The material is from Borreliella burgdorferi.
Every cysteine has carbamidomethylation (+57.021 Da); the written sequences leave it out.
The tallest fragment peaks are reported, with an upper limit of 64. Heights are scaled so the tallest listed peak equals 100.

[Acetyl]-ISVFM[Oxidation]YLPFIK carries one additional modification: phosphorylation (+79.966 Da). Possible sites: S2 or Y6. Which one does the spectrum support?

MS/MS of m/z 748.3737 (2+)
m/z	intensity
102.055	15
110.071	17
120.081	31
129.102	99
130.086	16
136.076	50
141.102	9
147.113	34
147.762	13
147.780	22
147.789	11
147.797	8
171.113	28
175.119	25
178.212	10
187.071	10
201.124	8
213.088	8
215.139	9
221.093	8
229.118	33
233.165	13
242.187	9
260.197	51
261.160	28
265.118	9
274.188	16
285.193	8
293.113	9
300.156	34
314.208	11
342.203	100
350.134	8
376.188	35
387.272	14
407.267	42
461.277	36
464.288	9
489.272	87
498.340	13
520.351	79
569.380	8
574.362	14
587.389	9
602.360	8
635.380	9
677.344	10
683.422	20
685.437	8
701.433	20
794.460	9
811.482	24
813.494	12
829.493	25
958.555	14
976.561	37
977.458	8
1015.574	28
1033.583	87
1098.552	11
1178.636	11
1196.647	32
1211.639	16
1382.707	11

On the basis of b3 at 342.203 and b4 at 489.272, the site that fits is Y6, not S2. The modified residue is Y6: [Acetyl]-ISVFM[Oxidation]Y[Phospho]LPFIK.

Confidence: near certain
Fragment matches:
- immonium F, 120.081
- y1-H2O, 129.102
- y1-NH3, 130.086
- immonium Y, 136.076
- y1, 147.113
- a2, 215.139
- y2-H2O, 242.187
- y2, 260.197
- a3, 314.208
- b3, 342.203
- y3, 407.267
- a4, 461.277
- b4, 489.272